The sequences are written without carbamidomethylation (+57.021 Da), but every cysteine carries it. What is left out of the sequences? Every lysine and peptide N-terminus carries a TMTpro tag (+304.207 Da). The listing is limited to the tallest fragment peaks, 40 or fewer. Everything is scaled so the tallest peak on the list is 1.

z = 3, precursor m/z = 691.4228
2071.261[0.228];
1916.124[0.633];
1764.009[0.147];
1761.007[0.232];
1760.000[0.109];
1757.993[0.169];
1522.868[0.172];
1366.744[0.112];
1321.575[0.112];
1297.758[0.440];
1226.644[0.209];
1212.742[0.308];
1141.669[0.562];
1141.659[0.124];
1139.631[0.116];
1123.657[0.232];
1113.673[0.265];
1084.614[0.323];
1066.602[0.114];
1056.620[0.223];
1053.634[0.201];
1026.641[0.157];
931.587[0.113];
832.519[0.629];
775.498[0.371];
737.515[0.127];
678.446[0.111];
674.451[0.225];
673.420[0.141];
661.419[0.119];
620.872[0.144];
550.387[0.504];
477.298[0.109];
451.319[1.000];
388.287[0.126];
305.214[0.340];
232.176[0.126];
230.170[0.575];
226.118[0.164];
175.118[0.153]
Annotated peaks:
451.319: y1 +K
550.387: y2 +V
678.446: y3 +Q
775.498: y4 +P
832.519: y5 +G
931.587: y6 +V
737.515: b1 +K
477.298: b3^2+ +ES
1141.669: b5 +TS
620.872: b6^2+ +V
1297.758: b7 +G
1522.868: b9 +PQ
661.419: y3-NH3
1123.657: b5-H2O
1113.673: a5
226.118: PQ internal
305.214: cleaved tag
Interpretation: KESTSVGPQVK [high]
Precursor error: +0.3 ppm
Matched intensity: 53%
Cleavages seen: 8 of 10
Source protein: Zinc finger CCCH domain-containing protein 18 (Zc3h18, Q0P678)
Location: 496-506
Protein's organism: Mus musculus
Order not fixed by the main ion series: E2-S3, T4-S5

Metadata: The sample is from Mus musculus. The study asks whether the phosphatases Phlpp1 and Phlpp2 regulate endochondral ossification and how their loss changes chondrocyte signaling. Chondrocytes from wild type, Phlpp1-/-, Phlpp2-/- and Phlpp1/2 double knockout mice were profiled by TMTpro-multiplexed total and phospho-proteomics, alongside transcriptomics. Recorded for this sample: material: chondrocytes; extract: total protein (unenriched); fraction: 12. Cleavage enzyme: trypsin. Acquisition instrument: Orbitrap Fusion Lumos.